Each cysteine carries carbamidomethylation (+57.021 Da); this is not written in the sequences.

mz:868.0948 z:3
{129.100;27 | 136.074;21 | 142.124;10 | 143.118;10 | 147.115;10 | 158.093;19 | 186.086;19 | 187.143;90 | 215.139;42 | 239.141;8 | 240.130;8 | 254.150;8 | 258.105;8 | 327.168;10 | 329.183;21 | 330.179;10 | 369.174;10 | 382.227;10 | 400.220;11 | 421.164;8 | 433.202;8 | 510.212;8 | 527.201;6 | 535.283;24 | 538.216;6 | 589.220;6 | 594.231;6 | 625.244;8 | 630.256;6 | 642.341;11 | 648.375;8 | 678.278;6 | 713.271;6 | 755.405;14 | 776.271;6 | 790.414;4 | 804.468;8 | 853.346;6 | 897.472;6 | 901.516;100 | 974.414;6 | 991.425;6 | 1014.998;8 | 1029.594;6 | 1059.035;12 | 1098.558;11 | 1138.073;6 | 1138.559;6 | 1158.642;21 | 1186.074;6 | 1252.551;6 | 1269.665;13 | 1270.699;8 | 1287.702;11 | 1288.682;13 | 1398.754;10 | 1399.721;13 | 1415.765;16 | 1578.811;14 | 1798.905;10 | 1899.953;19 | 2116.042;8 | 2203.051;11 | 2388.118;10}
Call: TLNASSETGYYQEEKPGVIGSMLK [near certain]
Modifications: none
Formula: C113H180N28O40S
Theoretical neutral mass: 2601.2632 Da
Organism: Cicer arietinum
What each peak is: 147.115 is y1, 535.283 is y5, 648.375 is y6, 804.468 is y8, 901.516 is y9, 1029.594 is y10, 1158.642 is y11, 1287.702 is y12, 1415.765 is y13, 1578.811 is y14, 1798.905 is y16, 1899.953 is y17, 1014.998 is y18++, 2116.042 is y19, 2203.051 is y20, 2388.118 is y22, 215.139 is b2, 329.183 is b3, 400.220 is b4, 1269.665 is y12-H2O, 1398.754 is y13-NH3, 1186.074 is y22-NH3++, 187.143 is a2, 158.093 is int. NA-CO, 186.086 is int. NA, 254.150 is int. PGV, 136.074 is immonium Y

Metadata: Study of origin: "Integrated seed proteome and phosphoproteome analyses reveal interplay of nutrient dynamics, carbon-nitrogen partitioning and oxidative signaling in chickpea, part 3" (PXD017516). The sample derives from Cicer arietinum. Phosphoproteome study of chickpea seeds across three sequential developmental phases (nutrient synthesis, accumulation and utilization), spanning the photoheterotrophic developing seed to mature and germinating seeds. TiO2-enriched phosphopeptides from each phase were analysed in triplicate. Sample details: material: seed; extract: TiO2 phosphopeptide enrichment. Protein digestion was performed with trypsin. Run on TripleTOF 6600.